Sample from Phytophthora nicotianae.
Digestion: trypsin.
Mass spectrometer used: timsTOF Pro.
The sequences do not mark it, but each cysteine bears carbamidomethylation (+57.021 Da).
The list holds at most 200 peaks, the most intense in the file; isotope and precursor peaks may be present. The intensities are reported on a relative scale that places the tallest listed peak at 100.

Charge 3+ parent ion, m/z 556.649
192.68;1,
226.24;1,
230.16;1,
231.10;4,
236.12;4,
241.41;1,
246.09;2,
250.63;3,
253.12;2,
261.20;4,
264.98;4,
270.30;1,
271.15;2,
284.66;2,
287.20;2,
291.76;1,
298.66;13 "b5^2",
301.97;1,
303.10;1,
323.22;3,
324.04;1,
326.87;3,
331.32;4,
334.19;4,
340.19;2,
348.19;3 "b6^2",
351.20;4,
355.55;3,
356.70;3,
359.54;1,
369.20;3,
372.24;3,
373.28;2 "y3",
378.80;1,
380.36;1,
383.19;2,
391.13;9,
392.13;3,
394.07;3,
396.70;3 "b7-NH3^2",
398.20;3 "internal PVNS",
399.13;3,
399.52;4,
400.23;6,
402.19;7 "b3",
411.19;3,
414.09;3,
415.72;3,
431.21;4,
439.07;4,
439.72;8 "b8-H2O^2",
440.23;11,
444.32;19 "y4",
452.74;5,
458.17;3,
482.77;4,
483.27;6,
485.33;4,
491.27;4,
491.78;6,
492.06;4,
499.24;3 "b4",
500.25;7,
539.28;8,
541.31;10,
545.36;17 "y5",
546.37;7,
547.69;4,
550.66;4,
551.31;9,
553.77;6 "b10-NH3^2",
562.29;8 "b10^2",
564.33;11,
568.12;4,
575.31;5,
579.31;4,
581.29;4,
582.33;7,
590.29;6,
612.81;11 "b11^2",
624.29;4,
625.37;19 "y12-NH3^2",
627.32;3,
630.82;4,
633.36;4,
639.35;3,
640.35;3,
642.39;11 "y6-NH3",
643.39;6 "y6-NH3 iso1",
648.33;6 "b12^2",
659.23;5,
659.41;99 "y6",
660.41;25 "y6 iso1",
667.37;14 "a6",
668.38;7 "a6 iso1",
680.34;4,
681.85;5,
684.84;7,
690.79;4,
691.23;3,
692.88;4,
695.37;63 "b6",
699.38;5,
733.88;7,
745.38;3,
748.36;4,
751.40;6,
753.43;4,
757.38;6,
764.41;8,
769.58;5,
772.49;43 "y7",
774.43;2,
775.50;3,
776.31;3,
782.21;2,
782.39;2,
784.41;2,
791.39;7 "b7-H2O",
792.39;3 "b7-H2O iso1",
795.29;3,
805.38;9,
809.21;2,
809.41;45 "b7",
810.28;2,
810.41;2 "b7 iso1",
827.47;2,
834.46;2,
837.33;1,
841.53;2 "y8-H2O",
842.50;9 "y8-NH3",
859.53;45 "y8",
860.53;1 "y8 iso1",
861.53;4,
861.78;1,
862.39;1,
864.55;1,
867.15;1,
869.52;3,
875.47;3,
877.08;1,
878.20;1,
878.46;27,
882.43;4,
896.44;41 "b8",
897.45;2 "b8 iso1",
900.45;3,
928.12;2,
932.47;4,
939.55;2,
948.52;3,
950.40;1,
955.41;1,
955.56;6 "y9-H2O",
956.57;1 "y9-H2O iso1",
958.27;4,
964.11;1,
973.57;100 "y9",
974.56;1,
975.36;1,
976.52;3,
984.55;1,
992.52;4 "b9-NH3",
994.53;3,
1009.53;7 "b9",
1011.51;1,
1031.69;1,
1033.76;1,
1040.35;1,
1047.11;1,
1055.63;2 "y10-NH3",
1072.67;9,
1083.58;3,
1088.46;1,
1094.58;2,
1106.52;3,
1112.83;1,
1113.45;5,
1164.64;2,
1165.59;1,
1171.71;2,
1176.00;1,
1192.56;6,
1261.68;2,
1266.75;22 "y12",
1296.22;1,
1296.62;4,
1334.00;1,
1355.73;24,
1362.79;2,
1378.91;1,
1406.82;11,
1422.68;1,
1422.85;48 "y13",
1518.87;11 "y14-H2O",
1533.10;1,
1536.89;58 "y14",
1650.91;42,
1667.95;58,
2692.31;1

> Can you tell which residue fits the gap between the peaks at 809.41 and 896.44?
The peaks are 87.03 apart, matching serine (S) with residue mass 87.03.

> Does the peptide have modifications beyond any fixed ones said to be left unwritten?
Modifications to report: none.

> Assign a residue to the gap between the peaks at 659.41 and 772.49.
A residue mass of 113.08, that of leucine or isoleucine (L/I), matches the observed gap of 113.08.

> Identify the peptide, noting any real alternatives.
MNRPPVNSLNTALIK (99%)

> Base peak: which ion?
Identity of m/z 973.57: y9 - the last 9 residues (NSLNTALIK), charge 1+.

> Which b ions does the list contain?
b3, b4, b5, b6, b7, b8, b9, b10, b11 and b12.

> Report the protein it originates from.
Enoyl-CoA delta isomerase 1, mitochondrial (L917_18702, W2K6M4), residues 77 to 91; number of other genes with the same peptide: 4.